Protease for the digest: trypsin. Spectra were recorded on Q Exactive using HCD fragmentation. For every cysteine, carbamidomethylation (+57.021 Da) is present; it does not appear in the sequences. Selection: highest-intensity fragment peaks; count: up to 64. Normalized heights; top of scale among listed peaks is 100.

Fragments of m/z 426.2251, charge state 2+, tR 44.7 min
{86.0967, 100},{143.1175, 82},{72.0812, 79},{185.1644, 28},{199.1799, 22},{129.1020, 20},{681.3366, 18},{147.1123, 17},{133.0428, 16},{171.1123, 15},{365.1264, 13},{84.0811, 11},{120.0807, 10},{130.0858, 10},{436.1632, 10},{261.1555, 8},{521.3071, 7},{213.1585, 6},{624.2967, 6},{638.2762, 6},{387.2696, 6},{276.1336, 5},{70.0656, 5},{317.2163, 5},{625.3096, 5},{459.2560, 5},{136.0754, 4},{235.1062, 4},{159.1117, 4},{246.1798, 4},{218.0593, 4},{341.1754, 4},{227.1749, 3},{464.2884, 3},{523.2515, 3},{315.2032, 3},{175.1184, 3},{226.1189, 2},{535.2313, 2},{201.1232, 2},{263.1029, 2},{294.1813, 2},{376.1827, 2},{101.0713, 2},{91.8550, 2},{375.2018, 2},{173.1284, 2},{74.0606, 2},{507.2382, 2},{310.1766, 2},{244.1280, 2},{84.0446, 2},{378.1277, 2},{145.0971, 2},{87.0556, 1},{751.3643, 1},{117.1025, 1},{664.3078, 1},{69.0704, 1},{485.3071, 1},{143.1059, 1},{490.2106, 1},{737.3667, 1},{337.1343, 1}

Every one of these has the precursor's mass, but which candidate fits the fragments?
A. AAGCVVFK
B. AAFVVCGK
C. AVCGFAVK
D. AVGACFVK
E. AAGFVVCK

Option C.

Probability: 0.99
Annotated peaks: 72.0812 [V immonium] | 84.0811 [K-17 immonium] | 120.0807 [F immonium] | 129.1020 [y1-18] | 130.0858 [y1-17] | 133.0428 [C(cam) immonium] | 143.1175 [a2] | 147.1123 [y1] | 171.1123 [b2] | 218.0593 [internal CG] | 246.1798 [y2] | 261.1555 [y5^2] | 276.1336 [internal GFA] | 317.2163 [y3] | 341.1754 [y6^2] | 365.1264 [internal CGF] | 375.2018 [internal GFAV] | 436.1632 [internal CGFA] | 464.2884 [y4] | 507.2382 [a5] | 521.3071 [y5] | 535.2313 [b5] | 664.3078 [y6-17] | 681.3366 [y6]